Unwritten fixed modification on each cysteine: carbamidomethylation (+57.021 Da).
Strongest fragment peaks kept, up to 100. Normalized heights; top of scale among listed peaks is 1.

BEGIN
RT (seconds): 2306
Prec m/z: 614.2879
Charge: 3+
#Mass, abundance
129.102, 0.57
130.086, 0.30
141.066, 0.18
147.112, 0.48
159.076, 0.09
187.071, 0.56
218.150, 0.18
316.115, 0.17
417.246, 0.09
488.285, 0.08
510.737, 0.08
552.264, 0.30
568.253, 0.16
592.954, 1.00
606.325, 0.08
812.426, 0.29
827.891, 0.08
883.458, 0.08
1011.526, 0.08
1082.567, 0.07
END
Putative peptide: ADEAYRKADDAM(ox)AAAQK - 0.90
Modifications: oxidation on M12
Error: -0.1 ppm
Taxon: Pseudomonas putida
Identified fragments: y1 at 147.112; y4 at 417.246; y5 at 488.285; y15^2 at 827.891; y15^3 at 552.264; b2 at 187.071; b3 at 316.115; b9^2 at 510.737; b10^2 at 568.253; y1-H2O at 129.102; y1-NH3 at 130.086; a2 at 159.076; parent-CH4SO^3 at 592.954

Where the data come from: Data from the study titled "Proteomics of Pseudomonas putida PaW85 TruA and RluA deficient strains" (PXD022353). The biological material was derived from Pseudomonas putida KT2440. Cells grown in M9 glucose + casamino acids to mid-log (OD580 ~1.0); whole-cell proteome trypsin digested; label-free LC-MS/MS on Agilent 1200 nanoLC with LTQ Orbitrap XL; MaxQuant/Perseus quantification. The sample: strain: PaW85 (KT2440 isogenic); material: whole cells; genotype: truA deletion; medium: M9 glucose + casamino acids; time: mid-log phase. Protease used: trypsin. Data were collected on LTQ Orbitrap XL.